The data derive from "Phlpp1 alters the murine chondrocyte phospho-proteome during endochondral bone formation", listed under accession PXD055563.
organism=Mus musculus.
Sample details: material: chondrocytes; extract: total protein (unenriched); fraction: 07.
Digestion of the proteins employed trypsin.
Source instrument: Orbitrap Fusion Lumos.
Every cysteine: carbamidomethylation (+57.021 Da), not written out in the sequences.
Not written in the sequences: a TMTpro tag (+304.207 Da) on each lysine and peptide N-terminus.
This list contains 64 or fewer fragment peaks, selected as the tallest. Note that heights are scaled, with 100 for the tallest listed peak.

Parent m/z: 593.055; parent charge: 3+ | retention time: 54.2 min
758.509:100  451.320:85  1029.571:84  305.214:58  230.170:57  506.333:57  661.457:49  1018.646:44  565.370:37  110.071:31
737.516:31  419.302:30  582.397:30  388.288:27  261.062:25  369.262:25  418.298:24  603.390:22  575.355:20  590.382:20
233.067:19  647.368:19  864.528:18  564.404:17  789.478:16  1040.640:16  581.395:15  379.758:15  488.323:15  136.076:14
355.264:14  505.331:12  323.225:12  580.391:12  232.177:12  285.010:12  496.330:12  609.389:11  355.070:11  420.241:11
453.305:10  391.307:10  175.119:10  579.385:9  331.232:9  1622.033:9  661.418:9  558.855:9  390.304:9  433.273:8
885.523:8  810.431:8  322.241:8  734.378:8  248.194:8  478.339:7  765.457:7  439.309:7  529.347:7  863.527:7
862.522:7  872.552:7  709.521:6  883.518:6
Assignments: 451.320 y1+, 564.404 y2+, 661.457 y3+, 331.232 y3++, 758.509 y4+, 379.758 y4++, 872.552 y5+, 1040.640 y7+, 737.516 b1+, 369.262 b1++, 453.305 b3++, 558.855 b5++, 709.521 a1+, 305.214 cleaved tag
Assignment: KPANPPIK
Match confidence: 99%
Chemical formula: C64[13C]21H144N14[15N]6O19; Monoisotopic mass: 1776.1443 Da; Explained intensity: 33%; Source protein: ATPase MORC2A (Morc2a, Q69ZX6); Protein positions: 674-681; Protein's organism: Mus musculus; Stretches of unproven order: P2-A3